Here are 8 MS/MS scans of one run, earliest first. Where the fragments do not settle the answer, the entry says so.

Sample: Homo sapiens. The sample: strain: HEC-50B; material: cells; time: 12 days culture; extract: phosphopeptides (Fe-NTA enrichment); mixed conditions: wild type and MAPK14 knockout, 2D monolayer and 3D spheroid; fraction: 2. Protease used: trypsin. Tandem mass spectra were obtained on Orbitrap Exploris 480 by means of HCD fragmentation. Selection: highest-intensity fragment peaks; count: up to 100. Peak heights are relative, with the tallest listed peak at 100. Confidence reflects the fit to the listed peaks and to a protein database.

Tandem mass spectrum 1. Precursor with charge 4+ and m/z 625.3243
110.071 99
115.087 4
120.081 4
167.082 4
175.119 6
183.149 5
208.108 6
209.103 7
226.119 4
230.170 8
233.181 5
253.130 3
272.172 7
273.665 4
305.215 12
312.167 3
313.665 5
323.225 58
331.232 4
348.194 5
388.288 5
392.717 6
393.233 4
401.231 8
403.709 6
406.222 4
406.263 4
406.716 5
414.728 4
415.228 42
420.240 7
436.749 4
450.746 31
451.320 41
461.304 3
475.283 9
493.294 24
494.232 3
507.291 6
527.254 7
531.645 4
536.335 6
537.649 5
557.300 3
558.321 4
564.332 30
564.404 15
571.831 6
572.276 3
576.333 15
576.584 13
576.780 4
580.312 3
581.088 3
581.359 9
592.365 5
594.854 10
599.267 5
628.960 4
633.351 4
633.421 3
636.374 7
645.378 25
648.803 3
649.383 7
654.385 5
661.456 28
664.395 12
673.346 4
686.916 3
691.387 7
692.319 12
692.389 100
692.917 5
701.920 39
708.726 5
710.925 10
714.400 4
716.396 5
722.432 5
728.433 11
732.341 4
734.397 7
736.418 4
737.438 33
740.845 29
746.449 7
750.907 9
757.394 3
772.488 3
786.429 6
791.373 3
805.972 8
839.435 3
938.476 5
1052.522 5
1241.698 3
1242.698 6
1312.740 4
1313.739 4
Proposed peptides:
1. [+304.2071]-TSAQHALTS[+79.9663]VSRGSS[+79.9663]LK[+304.2071] (15%)
2. [+304.2071]-TSAQHALTSVSRGS[+79.9663]S[+79.9663]LK[+304.2071] (15%)
3. [+304.2071]-TSAQHALTSVS[+79.9663]RGSS[+79.9663]LK[+304.2071] (15%)
4. [+304.2071]-TSAQHALT[+79.9663]SVSRGSS[+79.9663]LK[+304.2071] (10%)
Positional isomers that this scan does not fully resolve.
Fragment matches, assuming the first: 110.071 -> imm H; 209.103 -> int(HA); 305.215 -> intact tag; 406.222 -> b5-H2O++; 406.263 -> b1; 406.716 -> b5-NH3++; 415.228 -> b5++; 450.746 -> b6++; 451.320 -> y1; 475.283 -> b2-H2O; 493.294 -> b2; 507.291 -> b7++; 536.335 -> a3; 564.332 -> b3; 564.404 -> y2; 633.421 -> y3-H3PO4; 664.395 -> a4; 692.389 -> b4; 750.907 -> y11-H3PO4++; 786.429 -> y12-H3PO4++

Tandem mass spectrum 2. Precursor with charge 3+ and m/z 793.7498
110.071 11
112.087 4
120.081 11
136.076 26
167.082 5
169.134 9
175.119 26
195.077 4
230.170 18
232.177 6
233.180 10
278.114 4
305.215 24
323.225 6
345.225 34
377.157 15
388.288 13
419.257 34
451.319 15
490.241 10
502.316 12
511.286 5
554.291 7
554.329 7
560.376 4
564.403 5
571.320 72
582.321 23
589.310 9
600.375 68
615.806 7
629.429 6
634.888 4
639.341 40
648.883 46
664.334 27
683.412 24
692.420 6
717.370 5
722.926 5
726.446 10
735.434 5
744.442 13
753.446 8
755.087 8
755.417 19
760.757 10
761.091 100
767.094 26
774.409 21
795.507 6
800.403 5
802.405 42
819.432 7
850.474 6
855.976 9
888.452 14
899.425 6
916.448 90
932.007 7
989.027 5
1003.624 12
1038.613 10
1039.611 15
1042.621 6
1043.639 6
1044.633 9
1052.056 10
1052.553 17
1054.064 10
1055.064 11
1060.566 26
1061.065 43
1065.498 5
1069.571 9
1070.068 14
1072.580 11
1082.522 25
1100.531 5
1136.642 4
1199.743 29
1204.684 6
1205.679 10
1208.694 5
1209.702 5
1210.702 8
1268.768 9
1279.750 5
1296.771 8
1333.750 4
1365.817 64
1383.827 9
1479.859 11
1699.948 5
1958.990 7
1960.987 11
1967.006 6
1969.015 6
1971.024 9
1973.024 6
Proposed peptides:
1. [+304.2071]-NYGYNPS[+79.9663]PVK[+304.2071]PEGLR (99%)
Modified residues: a TMTpro tag on the N-terminus, phosphorylation on S7 and a TMTpro tag on K10
Precursor mass error: -0.2 ppm
Share of listed intensity explained: 56%
Fragment matches: 112.087 -> imm R-NH3; 136.076 -> imm Y; 175.119 -> y1; 278.114 -> int(YN); 305.215 -> intact tag; 345.225 -> y3; 419.257 -> b1; 502.316 -> y6++; 554.291 -> y5-NH3; 554.329 -> a2; 571.320 -> y5; 582.321 -> b2; 600.375 -> y8++; 629.429 -> int(PVK[+304.2071]); 634.888 -> y9-H3PO4++; 639.341 -> b3; 683.412 -> y10-H3PO4++; 761.091 -> prec-H3PO4+++; 774.409 -> a4; 802.405 -> b4; 850.474 -> y13-H3PO4++; 855.976 -> b10-H3PO4++; 888.452 -> a5; 899.425 -> b5-NH3; 916.448 -> b5; 932.007 -> y14-H3PO4++; 1003.624 -> y6; 1082.522 -> b7-H3PO4; 1199.743 -> y8; 1268.768 -> y9-H3PO4; 1365.817 -> y10-H3PO4; 1479.859 -> y11-H3PO4; 1699.948 -> y13-H3PO4; 1960.987 -> y14

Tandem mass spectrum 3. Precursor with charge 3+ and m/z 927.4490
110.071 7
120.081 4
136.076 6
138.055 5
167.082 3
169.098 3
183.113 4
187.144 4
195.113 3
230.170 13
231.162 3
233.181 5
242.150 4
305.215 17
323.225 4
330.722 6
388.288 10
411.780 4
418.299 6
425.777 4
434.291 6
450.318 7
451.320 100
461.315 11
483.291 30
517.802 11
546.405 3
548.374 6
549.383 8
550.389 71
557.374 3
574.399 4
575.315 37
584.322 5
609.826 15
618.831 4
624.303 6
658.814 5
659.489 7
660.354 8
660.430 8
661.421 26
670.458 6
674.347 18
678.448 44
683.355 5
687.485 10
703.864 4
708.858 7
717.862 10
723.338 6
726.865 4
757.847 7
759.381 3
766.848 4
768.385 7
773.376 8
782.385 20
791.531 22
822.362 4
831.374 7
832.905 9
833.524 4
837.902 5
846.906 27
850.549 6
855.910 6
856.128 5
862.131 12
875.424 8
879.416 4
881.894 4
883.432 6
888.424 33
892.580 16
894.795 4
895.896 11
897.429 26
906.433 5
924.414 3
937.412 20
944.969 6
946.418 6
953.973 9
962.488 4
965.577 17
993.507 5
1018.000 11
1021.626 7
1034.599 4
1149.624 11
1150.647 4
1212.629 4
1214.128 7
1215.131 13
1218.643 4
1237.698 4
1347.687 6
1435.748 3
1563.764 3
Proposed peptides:
1. [+304.2071]-RIIYDS[+79.9663]DS[+79.9663]ESEETLQVK[+304.2071] (90%)
2. [+304.2071]-RIIYDS[+79.9663]DSES[+79.9663]EETLQVK[+304.2071] (10%)
Positional isomers that this scan does not fully resolve.
Modified residues: a TMTpro tag on the N-terminus, phosphorylation on S6, phosphorylation on S8 and a TMTpro tag on K17
Precursor mass error: +1.3 ppm
Share of listed intensity explained: 53%
Fragment matches, assuming the first: 136.076 -> imm Y; 231.162 -> b1++; 242.150 -> int(LQ); 305.215 -> intact tag; 425.777 -> b4++; 434.291 -> y1-NH3; 451.320 -> y1; 461.315 -> b1; 483.291 -> b5++; 517.802 -> b6-H3PO4++; 546.405 -> a2; 550.389 -> y2; 557.374 -> b2-NH3; 574.399 -> b2; 575.315 -> b7-H3PO4++; 624.303 -> b7++; 658.814 -> b8-H3PO4++; 659.489 -> a3; 661.421 -> y3-NH3; 670.458 -> b3-NH3; 678.448 -> y3; 687.485 -> b3; 723.338 -> b9-H3PO4++; 766.848 -> b10-H3PO4++; 791.531 -> y4; 831.374 -> b11-H3PO4++; 833.524 -> b4-NH3; 850.549 -> b4; 892.580 -> y5; 894.795 -> prec-H3PO4+++; 895.896 -> b12-H3PO4++; 946.418 -> b13-H3PO4++; 965.577 -> b5; 1021.626 -> y6; 1034.599 -> b6-H3PO4; 1149.624 -> b7-H3PO4; 1237.698 -> y8

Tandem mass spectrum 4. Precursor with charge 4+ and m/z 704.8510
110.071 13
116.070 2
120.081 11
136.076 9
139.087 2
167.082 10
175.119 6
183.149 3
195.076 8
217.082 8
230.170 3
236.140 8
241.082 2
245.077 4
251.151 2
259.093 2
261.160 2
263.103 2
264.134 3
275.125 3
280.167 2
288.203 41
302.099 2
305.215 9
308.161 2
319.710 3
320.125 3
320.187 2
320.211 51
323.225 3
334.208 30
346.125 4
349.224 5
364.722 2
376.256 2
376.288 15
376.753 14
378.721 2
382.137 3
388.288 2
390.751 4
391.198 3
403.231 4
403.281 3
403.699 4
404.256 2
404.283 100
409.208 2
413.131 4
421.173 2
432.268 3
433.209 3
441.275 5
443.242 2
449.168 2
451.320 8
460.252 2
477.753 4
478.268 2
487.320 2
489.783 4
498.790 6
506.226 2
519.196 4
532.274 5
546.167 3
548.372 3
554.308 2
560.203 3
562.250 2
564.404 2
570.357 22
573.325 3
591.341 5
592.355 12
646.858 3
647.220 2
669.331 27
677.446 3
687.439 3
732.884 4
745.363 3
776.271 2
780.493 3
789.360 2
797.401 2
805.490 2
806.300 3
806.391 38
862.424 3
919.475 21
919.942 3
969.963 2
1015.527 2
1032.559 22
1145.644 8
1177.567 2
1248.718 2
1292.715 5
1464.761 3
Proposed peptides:
1. [+304.2071]-VPS[+79.9663]PLTDEEGDFILIHHEDLR (99%)
Modified residues: a TMTpro tag on the N-terminus and phosphorylation on S3
Precursor mass error: -0.2 ppm
Share of listed intensity explained: 60%
Fragment matches: 110.071 -> imm H; 120.081 -> imm F; 175.119 -> y1; 217.082 -> int(TD); 241.082 -> int(EE-H2O); 245.077 -> int(DE); 251.151 -> int(IH); 259.093 -> int(EE); 261.160 -> int(FI); 263.103 -> int(DF); 275.125 -> int(HH); 288.203 -> y2; 302.099 -> int(EGD); 305.215 -> intact tag; 320.125 -> int(GDF); 346.125 -> int(TDE); 376.288 -> a1; 382.137 -> int(HED); 403.231 -> y3; 403.699 -> y6++; 404.283 -> b1; 433.209 -> int(GDFI); 449.168 -> int(EGDF); 519.196 -> int(HHED); 532.274 -> y4; 570.357 -> b3-H3PO4; 573.325 -> y9++; 646.858 -> y10++; 669.331 -> y5; 732.884 -> y12++; 780.493 -> b5-H3PO4; 789.360 -> y6-NH3; 797.401 -> y13++; 806.391 -> y6; 919.475 -> y7; 969.963 -> y16++; 1015.527 -> y8-NH3; 1032.559 -> y8; 1145.644 -> y9; 1292.715 -> y10; 1464.761 -> y12

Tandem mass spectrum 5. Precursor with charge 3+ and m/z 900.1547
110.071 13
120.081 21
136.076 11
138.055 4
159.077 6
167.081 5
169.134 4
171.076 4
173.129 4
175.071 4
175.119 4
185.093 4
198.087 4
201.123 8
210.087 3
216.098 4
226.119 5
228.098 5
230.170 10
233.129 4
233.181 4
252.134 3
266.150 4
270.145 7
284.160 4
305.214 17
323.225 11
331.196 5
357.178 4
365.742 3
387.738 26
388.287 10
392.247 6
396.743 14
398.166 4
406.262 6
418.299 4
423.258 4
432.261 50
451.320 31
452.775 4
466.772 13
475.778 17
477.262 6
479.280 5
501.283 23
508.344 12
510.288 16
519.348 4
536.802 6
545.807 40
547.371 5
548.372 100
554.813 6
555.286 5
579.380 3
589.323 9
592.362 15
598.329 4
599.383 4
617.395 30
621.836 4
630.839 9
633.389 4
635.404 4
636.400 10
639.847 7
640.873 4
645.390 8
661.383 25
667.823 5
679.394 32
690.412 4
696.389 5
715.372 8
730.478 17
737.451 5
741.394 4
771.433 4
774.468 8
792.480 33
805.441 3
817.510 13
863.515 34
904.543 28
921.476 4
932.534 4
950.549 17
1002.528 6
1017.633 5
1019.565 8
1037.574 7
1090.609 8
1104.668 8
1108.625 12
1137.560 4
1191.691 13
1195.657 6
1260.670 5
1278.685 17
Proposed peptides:
1. [+304.2071]-SSLSLASSASTISSLSSLS[+79.9663]PK[+304.2071] (99%)
Modified residues: a TMTpro tag on the N-terminus, phosphorylation on S19 and a TMTpro tag on K21
Precursor mass error: +3.3 ppm
Share of listed intensity explained: 50%
Fragment matches: 159.077 -> int(AS); 173.129 -> int(SL-CO); 175.071 -> int(SS); 201.123 -> int(SL); 305.214 -> intact tag; 365.742 -> y4-H3PO4++; 392.247 -> b1; 451.320 -> y1; 452.775 -> y6-H3PO4++; 479.280 -> b2; 548.372 -> y2; 592.362 -> b3; 617.395 -> y3-H3PO4; 661.383 -> b4-H2O; 679.394 -> b4; 715.372 -> y3; 730.478 -> y4-H3PO4; 774.468 -> b5-H2O; 792.480 -> b5; 817.510 -> y5-H3PO4; 863.515 -> b6; 904.543 -> y6-H3PO4; 932.534 -> b7-H2O; 950.549 -> b7; 1002.528 -> y6; 1017.633 -> y7-H3PO4; 1019.565 -> b8-H2O; 1037.574 -> b8; 1090.609 -> b9-H2O; 1104.668 -> y8-H3PO4; 1108.625 -> b9; 1191.691 -> y9-H3PO4; 1195.657 -> b10; 1278.685 -> b11-H2O

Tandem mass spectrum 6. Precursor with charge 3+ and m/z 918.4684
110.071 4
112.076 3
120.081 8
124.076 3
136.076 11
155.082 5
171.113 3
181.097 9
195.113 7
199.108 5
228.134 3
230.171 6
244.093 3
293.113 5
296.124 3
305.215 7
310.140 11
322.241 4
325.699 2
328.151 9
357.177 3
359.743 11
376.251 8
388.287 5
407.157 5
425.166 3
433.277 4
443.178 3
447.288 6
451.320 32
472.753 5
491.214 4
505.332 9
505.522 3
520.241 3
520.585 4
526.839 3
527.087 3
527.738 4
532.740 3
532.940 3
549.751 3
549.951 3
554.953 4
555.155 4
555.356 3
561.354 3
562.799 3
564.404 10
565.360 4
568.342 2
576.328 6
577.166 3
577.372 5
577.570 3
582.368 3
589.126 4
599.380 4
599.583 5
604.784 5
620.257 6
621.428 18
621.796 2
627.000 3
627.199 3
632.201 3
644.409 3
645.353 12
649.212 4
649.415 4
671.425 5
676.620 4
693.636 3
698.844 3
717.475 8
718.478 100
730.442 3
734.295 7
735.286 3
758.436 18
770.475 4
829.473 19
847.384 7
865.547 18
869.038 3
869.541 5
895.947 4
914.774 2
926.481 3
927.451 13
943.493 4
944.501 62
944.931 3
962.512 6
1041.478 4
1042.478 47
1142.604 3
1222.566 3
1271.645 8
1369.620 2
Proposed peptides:
1. [+304.2071]-AAES[+79.9663]LADPTEYENLFPGLK[+304.2071] (99%)
Modified residues: a TMTpro tag on the N-terminus, phosphorylation on S4 and a TMTpro tag on K19
Precursor mass error: -0.9 ppm
Share of listed intensity explained: 68%
Fragment matches: 120.081 -> imm F; 136.076 -> imm Y; 155.082 -> int(PG); 171.113 -> int(GL); 181.097 -> int(PT-H2O); 199.108 -> int(PT); 228.134 -> int(NL); 244.093 -> int(EN); 293.113 -> int(EY); 305.215 -> intact tag; 310.140 -> int(PTE-H2O); 328.151 -> int(PTE); 357.177 -> int(ENL); 359.743 -> y4++; 376.251 -> b1; 407.157 -> int(YEN); 433.277 -> y5++; 443.178 -> int(DPTE); 447.288 -> b2; 451.320 -> y1; 491.214 -> int(PTEY); 520.241 -> int(YENL); 564.404 -> y2; 576.328 -> b3; 620.257 -> int(PTEYE); 621.428 -> y3; 645.353 -> b4-H3PO4; 718.478 -> y4; 734.295 -> int(PTEYEN); 758.436 -> b5-H3PO4; 829.473 -> b6-H3PO4; 865.547 -> y5; 927.451 -> b6; 944.501 -> b7-H3PO4; 1042.478 -> b7; 1142.604 -> b9-H3PO4; 1222.566 -> b9-H2O; 1271.645 -> b10-H3PO4; 1369.620 -> b10

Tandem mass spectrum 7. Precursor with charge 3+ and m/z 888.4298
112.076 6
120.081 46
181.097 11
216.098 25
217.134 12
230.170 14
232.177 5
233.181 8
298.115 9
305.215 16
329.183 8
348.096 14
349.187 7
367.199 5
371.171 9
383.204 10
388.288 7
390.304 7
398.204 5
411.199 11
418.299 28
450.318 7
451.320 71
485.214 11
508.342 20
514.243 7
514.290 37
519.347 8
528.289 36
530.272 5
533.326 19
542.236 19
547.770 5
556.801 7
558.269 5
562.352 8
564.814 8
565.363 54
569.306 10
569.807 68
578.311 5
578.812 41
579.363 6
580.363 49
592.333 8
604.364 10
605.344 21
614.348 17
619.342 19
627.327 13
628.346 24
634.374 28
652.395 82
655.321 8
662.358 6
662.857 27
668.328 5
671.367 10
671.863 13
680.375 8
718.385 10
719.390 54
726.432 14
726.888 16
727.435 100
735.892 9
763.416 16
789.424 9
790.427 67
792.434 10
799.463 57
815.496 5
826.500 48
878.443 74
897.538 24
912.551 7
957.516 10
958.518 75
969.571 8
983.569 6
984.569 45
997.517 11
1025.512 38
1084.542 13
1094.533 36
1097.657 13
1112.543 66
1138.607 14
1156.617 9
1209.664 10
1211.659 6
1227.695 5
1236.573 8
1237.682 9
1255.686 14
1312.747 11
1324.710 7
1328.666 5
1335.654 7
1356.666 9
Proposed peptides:
1. [+304.2071]-LTDEDFSPFGS[+79.9663]GGGLFSGGK[+304.2071] (85%)
2. [+304.2071]-LTDEDFS[+79.9663]PFGSGGGLFSGGK[+304.2071] (5%)
Positional isomers that this scan does not fully resolve.
Modified residues: a TMTpro tag on the N-terminus, phosphorylation on S11 and a TMTpro tag on K20
Precursor mass error: -5.2 ppm
Share of listed intensity explained: 35%
Fragment matches, assuming the first: 120.081 -> imm F; 305.215 -> intact tag; 390.304 -> a1; 418.299 -> b1; 451.320 -> y1; 508.342 -> y2; 519.347 -> b2; 565.363 -> y3; 634.374 -> b3; 652.395 -> y4; 763.416 -> b4; 799.463 -> y5; 878.443 -> b5; 912.551 -> y6; 969.571 -> y7; 997.517 -> a6; 1025.512 -> b6; 1084.542 -> a7; 1094.533 -> b7-H2O; 1112.543 -> b7; 1209.664 -> y11-H3PO4; 1328.666 -> a9; 1356.666 -> b9

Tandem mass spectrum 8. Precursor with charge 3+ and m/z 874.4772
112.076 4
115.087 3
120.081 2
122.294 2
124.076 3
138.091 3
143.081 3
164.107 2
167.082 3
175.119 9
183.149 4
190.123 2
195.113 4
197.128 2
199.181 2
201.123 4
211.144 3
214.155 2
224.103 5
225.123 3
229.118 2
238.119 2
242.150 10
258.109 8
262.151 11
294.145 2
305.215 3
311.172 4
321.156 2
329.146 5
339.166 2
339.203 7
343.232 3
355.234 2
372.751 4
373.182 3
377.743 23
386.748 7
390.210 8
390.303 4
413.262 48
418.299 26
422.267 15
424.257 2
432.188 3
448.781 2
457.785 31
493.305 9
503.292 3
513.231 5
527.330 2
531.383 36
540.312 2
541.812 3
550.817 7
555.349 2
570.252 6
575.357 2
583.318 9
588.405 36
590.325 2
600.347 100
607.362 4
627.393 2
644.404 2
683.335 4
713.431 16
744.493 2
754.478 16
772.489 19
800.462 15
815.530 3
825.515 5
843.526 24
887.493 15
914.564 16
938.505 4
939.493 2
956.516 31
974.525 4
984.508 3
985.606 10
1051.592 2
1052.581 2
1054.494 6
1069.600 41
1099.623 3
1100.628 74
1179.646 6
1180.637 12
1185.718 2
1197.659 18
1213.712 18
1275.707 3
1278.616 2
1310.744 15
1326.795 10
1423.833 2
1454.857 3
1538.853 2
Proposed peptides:
1. [+304.2071]-LLGPSAAADILQLS[+79.9663]SSLPLQSR (95%)
Modified residues: a TMTpro tag on the N-terminus and phosphorylation on S14
Precursor mass error: -2.4 ppm
Share of listed intensity explained: 71%
Fragment matches: 115.087 -> int(AA-CO); 143.081 -> int(AA); 175.119 -> y1; 183.149 -> int(LP-CO); 201.123 -> int(SL); 211.144 -> int(LP); 214.155 -> int(LQ-CO); 229.118 -> int(DI); 242.150 -> int(LQ); 258.109 -> int(AAD); 262.151 -> y2; 305.215 -> intact tag; 329.146 -> int(AAAD); 339.203 -> int(PLQ); 355.234 -> int(ILQ); 373.182 -> y3-NH3; 390.210 -> y3; 390.303 -> a1; 418.299 -> b1; 503.292 -> y4; 513.231 -> int(PSAAAD); 531.383 -> b2; 583.318 -> y5-NH3; 588.405 -> b3; 600.347 -> y5; 713.431 -> y6; 744.493 -> a5; 754.478 -> b5-H2O; 772.489 -> b5; 800.462 -> y7; 815.530 -> a6; 825.515 -> b6-H2O; 843.526 -> b6; 887.493 -> y8; 914.564 -> b7; 956.516 -> y9-H3PO4; 985.606 -> b8; 1054.494 -> y9; 1069.600 -> y10-H3PO4; 1100.628 -> b9; 1185.718 -> a10; 1197.659 -> y11-H3PO4; 1213.712 -> b10; 1278.616 -> y11-NH3; 1310.744 -> y12-H3PO4; 1326.795 -> b11; 1423.833 -> y13-H3PO4; 1454.857 -> b12; 1538.853 -> y14-H3PO4